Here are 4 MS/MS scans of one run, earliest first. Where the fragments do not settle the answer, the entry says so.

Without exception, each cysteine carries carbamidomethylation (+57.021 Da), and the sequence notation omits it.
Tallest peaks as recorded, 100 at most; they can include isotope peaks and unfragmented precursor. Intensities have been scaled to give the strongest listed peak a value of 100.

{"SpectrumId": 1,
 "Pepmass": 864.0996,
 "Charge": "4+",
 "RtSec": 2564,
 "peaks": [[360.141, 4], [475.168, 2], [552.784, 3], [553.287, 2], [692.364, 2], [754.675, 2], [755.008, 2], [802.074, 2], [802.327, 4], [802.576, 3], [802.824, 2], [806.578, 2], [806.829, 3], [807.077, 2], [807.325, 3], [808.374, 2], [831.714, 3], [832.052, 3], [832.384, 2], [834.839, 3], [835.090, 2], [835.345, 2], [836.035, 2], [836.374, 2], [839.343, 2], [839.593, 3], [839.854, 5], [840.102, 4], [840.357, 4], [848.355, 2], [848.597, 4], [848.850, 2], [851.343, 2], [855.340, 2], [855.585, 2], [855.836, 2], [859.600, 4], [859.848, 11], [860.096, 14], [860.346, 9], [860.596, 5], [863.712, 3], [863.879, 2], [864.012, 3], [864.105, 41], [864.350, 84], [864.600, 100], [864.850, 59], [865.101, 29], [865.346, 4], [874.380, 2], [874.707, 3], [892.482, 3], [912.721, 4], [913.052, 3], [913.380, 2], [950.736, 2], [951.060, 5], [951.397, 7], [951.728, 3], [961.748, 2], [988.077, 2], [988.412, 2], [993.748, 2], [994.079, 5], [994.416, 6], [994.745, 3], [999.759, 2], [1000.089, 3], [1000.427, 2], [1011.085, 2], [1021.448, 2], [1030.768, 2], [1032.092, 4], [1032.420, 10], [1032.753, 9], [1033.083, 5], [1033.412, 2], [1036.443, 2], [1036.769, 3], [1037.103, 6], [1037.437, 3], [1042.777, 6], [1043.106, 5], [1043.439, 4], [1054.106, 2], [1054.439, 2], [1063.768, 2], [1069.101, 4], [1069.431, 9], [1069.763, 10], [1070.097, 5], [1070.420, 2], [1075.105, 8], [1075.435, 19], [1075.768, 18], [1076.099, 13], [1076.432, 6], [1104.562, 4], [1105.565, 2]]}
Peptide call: TEEDENDDEDHEHKDDKTS[Phospho]PDSIVM[Oxidation]VEAK (fairly high); alternatively TEEDENDDEDHEHKDDKT[Phospho]SPDSIVM[Oxidation]VEAK (very low)
Ions assigned (best match):
- b3, 360.14
- b4, 475.17
- y10++, 552.78
- y10++ 13C, 553.29
- y6, 692.36
- y19+++, 754.68
- y19+++ 13C, 755.01
- y27++++, 806.58
- y27++++ 13C, 806.83
- y27++++ 13C2, 807.08
- y27++++ 13C3, 807.33
- y14++, 808.37
- y21+++, 836.04
- y21+++ 13C, 836.37
- parent-H2O++++, 859.60
- parent-NH3++++, 859.85
- parent-NH3++++ 13C, 860.10
- parent-NH3++++ 13C2, 860.35
- parent-NH3++++ 13C3, 860.60
- parent++++, 864.11
- parent++++ 13C, 864.35
- parent++++ 13C2, 864.60
- parent++++ 13C3, 864.85
- y22+++, 874.38
- y8, 892.48
- y23+++, 912.72
- y23+++ 13C, 913.05
- y23+++ 13C2, 913.38
- y24+++, 950.74
- y25+++, 993.75
- y25+++ 13C, 994.08
- y25+++ 13C2, 994.42
- y25+++ 13C3, 994.75
- y26+++, 1032.09
- y26+++ 13C, 1032.42
- y26+++ 13C2, 1032.75
- y26+++ 13C3, 1033.08
- y27+++, 1075.11
- y27+++ 13C, 1075.44
- y27+++ 13C2, 1075.77
- y27+++ 13C3, 1076.10
- y10, 1104.56
- y10 13C, 1105.57

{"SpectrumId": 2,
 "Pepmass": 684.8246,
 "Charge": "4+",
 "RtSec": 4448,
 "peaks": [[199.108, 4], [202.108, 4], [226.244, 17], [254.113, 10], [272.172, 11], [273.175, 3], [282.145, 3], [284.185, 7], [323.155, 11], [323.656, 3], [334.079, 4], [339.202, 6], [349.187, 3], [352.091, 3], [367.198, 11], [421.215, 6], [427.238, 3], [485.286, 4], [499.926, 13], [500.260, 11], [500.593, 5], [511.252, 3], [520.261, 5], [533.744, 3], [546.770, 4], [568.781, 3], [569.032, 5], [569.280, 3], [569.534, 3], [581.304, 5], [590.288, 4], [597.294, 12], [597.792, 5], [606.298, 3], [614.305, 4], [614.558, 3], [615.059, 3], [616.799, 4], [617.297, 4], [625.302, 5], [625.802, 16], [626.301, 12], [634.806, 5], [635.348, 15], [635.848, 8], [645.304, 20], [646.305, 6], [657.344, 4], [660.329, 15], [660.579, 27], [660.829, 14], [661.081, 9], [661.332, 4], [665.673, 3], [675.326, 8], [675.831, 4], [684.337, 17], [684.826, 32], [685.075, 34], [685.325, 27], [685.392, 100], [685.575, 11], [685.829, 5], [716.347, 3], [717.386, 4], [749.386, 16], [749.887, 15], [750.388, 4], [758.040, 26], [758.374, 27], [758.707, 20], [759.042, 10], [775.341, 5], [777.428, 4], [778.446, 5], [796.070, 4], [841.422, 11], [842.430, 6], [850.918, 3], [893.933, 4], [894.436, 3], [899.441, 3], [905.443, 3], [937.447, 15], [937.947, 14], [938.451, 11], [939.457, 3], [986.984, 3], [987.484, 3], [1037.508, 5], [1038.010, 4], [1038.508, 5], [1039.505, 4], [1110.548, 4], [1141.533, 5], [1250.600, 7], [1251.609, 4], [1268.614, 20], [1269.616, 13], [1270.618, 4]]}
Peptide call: S[Phospho]PSLPTTVSSSDPHLTHAPVPM[Oxidation]EPR (fairly high)
Ions assigned:
- internal-PT, 199.11
- b3-H3PO4, 254.11
- y2, 272.17
- y2 13C, 273.18
- y5++, 323.16
- y5++ 13C, 323.66
- b3-H2O, 334.08
- b3, 352.09
- b4-H3PO4, 367.20
- y7++, 421.22
- y13+++, 499.93
- y13+++ 13C, 500.26
- y13+++ 13C2, 500.59
- y5-CH4SO, 581.30
- y17+++, 625.30
- y5, 645.30
- y5 13C, 646.31
- internal-PHLTHA, 657.34
- parent-H3PO4++++, 660.33
- parent-H3PO4++++ 13C, 660.58
- parent-H3PO4++++ 13C2, 660.83
- parent-H3PO4++++ 13C3, 661.08
- parent++++, 684.83
- parent++++ 13C, 685.08
- parent++++ 13C2, 685.33
- parent++++ 13C3, 685.58
- y13-CH4SO++, 717.39
- y13++, 749.39
- y13++ 13C, 749.89
- y13++ 13C2, 750.39
- y21+++, 758.04
- y21+++ 13C, 758.37
- y21+++ 13C2, 758.71
- y21+++ 13C3, 759.04
- y7-CH4SO, 777.43
- y7, 841.42
- y7 13C, 842.43
- y16++, 893.93
- y16++ 13C, 894.44
- b18-H3PO4++, 899.44
- y17-CH4SO++, 905.44
- y17++, 937.45
- y17++ 13C, 937.95
- y17++ 13C2, 938.45
- y18++, 986.98
- y18++ 13C, 987.48
- y19++, 1037.51
- y19++ 13C, 1038.01
- y19++ 13C2, 1038.51
- b12-H3PO4, 1141.53

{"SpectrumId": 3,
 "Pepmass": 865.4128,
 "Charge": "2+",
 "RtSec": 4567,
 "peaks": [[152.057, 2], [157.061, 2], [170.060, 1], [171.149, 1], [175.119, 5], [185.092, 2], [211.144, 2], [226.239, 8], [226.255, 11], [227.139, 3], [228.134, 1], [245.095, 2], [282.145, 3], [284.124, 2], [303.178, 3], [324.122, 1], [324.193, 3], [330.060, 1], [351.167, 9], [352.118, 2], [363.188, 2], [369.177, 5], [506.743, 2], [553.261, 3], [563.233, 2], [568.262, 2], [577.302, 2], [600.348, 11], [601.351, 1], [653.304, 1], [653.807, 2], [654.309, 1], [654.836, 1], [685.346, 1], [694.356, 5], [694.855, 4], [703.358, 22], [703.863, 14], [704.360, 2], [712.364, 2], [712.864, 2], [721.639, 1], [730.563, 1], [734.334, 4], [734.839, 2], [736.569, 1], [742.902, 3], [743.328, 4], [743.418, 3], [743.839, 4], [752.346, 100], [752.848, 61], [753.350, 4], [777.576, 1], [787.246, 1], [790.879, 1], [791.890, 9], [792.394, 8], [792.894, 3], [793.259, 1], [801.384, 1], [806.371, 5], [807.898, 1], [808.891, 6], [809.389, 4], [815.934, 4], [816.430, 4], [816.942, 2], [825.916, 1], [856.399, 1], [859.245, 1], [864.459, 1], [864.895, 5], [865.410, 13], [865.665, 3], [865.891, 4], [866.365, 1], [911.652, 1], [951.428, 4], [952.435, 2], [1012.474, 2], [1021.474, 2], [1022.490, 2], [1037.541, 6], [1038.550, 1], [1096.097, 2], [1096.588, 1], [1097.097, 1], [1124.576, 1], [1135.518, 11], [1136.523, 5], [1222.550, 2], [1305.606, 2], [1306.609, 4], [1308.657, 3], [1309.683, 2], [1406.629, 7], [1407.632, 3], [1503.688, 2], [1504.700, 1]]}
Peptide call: [Acetyl]-ALPPSSPSPSS[Phospho]PSLQR (medium); alternatively [Acetyl]-ALPPSSPSPS[Phospho]SPSLQR (very low)
Ions assigned (best match):
- y1, 175.12
- internal-PS, 185.09
- internal-LP, 211.14
- b2, 227.14
- internal-PPS, 282.15
- y2, 303.18
- b3, 324.19
- internal-PPSS, 369.18
- internal-PPSSPS, 553.26
- y10++, 568.26
- b6-H2O, 577.30
- y5, 600.35
- y5 13C, 601.35
- y13-H3PO4++, 654.84
- y14-H3PO4++, 703.36
- y14-H3PO4++ 13C, 703.86
- y14-H3PO4++ 13C2, 704.36
- y14-NH3++, 743.84
- y14++, 752.35
- y14++ 13C, 752.85
- y14++ 13C2, 753.35
- y15++, 808.89
- y15++ 13C, 809.39
- parent++, 865.41
- y8, 951.43
- y8 13C, 952.44
- y10-H3PO4, 1037.54
- y10-H3PO4 13C, 1038.55
- y11-H3PO4, 1124.58
- y10, 1135.52
- y10 13C, 1136.52
- y11, 1222.55
- y13-H3PO4, 1308.66
- y13, 1406.63
- y13 13C, 1407.63
- y14, 1503.69
- y14 13C, 1504.70

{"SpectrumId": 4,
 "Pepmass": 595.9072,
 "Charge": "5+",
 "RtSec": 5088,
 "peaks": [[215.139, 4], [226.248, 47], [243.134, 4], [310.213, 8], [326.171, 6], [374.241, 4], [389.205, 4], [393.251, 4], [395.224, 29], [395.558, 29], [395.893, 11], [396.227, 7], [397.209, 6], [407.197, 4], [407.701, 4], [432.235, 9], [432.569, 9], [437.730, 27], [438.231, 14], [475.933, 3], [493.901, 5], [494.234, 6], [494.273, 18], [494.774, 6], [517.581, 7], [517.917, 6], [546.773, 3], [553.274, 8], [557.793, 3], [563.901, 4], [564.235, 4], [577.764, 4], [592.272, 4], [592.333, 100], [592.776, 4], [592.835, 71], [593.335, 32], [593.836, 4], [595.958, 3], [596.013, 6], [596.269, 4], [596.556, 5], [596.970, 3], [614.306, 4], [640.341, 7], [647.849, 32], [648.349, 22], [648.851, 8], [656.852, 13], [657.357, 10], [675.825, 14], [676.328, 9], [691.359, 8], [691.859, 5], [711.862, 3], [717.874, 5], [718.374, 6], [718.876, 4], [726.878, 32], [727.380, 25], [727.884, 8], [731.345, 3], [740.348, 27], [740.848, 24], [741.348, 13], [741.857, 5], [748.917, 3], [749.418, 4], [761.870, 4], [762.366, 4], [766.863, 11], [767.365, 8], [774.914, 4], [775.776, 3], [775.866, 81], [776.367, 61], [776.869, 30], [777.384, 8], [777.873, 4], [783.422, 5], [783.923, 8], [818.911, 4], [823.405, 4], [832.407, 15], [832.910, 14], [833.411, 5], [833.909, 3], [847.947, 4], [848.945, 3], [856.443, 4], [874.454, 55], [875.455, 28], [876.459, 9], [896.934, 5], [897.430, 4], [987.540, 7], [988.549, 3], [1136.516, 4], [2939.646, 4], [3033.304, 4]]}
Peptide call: LSSKLS[Phospho]GYHTPVEAIEPVIPHHELGGK (medium); alternatively LSSKLSGYHT[Phospho]PVEAIEPVIPHHELGGK (very low); alternatively LS[Phospho]SKLSGYHTPVEAIEPVIPHHELGGK (very low); alternatively LSS[Phospho]KLSGYHTPVEAIEPVIPHHELGGK (very low)
Ions assigned (best match):
- internal-IE-CO, 215.14
- internal-IE, 243.13
- internal-PVI, 310.21
- internal-PVE, 326.17
- y4, 374.24
- y7++, 389.21
- y11+++, 395.22
- y11+++ 13C, 395.56
- y11+++ 13C2, 395.89
- y11+++ 13C3, 396.23
- internal-PVEA, 397.21
- y8++, 437.73
- y8++ 13C, 438.23
- y13+++, 475.93
- b13+++, 493.90
- b13+++ 13C, 494.23
- y9++, 494.27
- y9++ 13C, 494.77
- b14+++, 517.58
- b14+++ 13C, 517.92
- b10++, 577.76
- y11++, 592.33
- y11++ 13C, 592.84
- y11++ 13C2, 593.34
- y11++ 13C3, 593.84
- internal-PHHEL, 614.31
- y6, 640.34
- y12-H2O++, 647.85
- y12-H2O++ 13C, 648.35
- y12-H2O++ 13C2, 648.85
- y12++, 656.85
- y12++ 13C, 657.36
- b12++, 675.83
- b12++ 13C, 676.33
- b13-H3PO4++, 691.36
- b13-H3PO4++ 13C, 691.86
- b14-H3PO4++, 726.88
- b14-H3PO4++ 13C, 727.38
- b14-H3PO4++ 13C2, 727.88
- b13-H2O++, 731.35
- b13++, 740.35
- b13++ 13C, 740.85
- b13++ 13C2, 741.35
- y14++, 748.92
- y14++ 13C, 749.42
- b14-H2O++, 766.86
- b14-H2O++ 13C, 767.37
- b14++, 775.87
- b14++ 13C, 776.37
- b14++ 13C2, 776.87
- b15-H3PO4++, 783.42
- b15-H3PO4++ 13C, 783.92
- b15-H2O++, 823.41
- b15++, 832.41
- b15++ 13C, 832.91
- b15++ 13C2, 833.41
- b15++ 13C3, 833.91
- b16-H3PO4++, 847.95
- y8-H2O, 856.44
- y8, 874.45
- y8 13C, 875.46
- y8 13C2, 876.46
- b16++, 896.93
- b16++ 13C, 897.43
- y9, 987.54
- y9 13C, 988.55
- b10-H2O, 1136.52

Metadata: The sample under study is from Arabidopsis thaliana. The study tracks how the Arabidopsis phosphoproteome responds to abscisic acid over time in shoots and roots. Two-week-old wild-type Col-0 seedlings were treated with 50 µM ABA for 0, 15, 30 and 90 min, with three independent biological replicates per condition. The sample: strain: Col-0; genotype: wild type; material: shoot; treatment: abscisic acid (ABA); dose: 50 µM; time: 90 min; extract: phosphopeptide enrichment (HAMMOC). Peptides were produced with trypsin as the protease. Instrument: Q Exactive, HCD.